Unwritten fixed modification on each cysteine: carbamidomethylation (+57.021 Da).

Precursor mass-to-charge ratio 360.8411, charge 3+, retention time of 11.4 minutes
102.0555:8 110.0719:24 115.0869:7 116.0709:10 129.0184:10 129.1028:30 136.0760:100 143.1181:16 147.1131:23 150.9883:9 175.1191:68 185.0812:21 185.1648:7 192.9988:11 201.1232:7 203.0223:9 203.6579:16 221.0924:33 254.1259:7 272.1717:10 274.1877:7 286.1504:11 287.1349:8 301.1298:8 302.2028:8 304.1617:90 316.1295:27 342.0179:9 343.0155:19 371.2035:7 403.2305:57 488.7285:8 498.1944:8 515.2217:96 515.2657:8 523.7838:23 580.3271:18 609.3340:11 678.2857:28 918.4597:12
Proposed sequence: NREDYVER - 0.99
Mods: none; Precursor error: +1.7 ppm; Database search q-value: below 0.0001; Taxon: Homo sapiens; Observed mass: 1079.501 Da; Order not shown by the fragments: N1-D4
Annotation: 102.0555 -> immonium E; 136.0760 -> immonium Y; 175.1191 -> y1; 254.1259 -> b2-NH3; 286.1504 -> y2-H2O; 287.1349 -> y2-NH3; 304.1617 -> y2; 403.2305 -> y3; 498.1944 -> b4-NH3; 515.2217 -> b4; 678.2857 -> b5

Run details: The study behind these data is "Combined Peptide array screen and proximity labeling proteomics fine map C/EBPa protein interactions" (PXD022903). Taxonomy: Homo sapiens. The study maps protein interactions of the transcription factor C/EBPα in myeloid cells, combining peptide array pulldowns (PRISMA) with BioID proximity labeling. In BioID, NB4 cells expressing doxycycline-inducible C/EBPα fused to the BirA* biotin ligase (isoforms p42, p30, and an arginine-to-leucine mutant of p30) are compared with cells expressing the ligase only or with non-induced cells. Recorded for this sample: strain: NB4; material: cells; extract: neutravidin pulldown of biotinylated proteins; method: BioID, label-free DDA, Q Exactive HF-X. Digest: trypsin. The method of fragmentation was HCD.